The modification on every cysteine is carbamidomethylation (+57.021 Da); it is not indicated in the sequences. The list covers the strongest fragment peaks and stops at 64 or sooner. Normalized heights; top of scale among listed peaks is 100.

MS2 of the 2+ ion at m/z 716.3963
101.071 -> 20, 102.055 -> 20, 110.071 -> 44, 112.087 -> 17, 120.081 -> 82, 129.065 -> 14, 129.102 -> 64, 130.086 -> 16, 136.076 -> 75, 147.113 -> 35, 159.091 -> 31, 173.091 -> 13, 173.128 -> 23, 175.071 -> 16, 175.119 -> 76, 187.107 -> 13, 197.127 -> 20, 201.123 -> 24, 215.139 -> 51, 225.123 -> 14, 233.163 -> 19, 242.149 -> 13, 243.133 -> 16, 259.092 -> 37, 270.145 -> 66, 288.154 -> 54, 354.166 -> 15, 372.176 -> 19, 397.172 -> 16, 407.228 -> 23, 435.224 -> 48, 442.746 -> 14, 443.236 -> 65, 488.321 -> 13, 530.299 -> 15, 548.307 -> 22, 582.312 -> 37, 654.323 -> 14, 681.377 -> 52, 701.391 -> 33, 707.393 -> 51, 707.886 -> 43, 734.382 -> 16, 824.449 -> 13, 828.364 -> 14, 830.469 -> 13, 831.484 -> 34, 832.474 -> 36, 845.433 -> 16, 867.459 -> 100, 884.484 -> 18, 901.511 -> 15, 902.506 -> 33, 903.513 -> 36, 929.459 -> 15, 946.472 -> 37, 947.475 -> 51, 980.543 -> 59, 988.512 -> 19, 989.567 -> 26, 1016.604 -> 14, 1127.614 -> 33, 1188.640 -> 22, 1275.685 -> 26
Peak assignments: y1+ +R = 175.119; y4+ +PNG = 443.236; y7+ +WVR = 884.484; y7++ = 442.746; b2+ +SS = 175.071; b3+ +L = 288.154; b4+ +F = 435.224; b5+ +L = 548.307; b6+ +W = 734.382; b8+ +VR = 989.567; y5-NH3+ = 582.312; y6-NH3+ = 681.377; y7-NH3+ = 867.459; y8-NH3+ = 980.543; y9-NH3+ = 1127.614; b3-H2O+ = 270.145; b5-H2O+ = 530.299; a4+ = 407.228; precursor-H2O++ = 707.393; precursor-NH3++ = 707.886; int(SL-CO) = 173.128; int(SL) = 201.123; imm. R-NH3 = 112.087; imm. F = 120.081; imm. W = 159.091
Match: SSLFLWVRPNGR
Confidence: high
Mods: none | Monoisotopic mass: 1430.7783 Da | Bond coverage: 7 of 11 | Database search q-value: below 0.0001 | From protein: Platelet glycoprotein Ib alpha chain (Gp1ba, O35930) | Residues: 689-700 | Order not shown by the fragments: V7-R8, P9-G11

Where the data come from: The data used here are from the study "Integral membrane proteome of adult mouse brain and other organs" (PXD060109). Derived from Mus musculus. Conditions of this sample: genotype: wild type; material: spleen; extract: integral membrane fraction (carbonate-extracted); time: adult. The protease here was trypsin.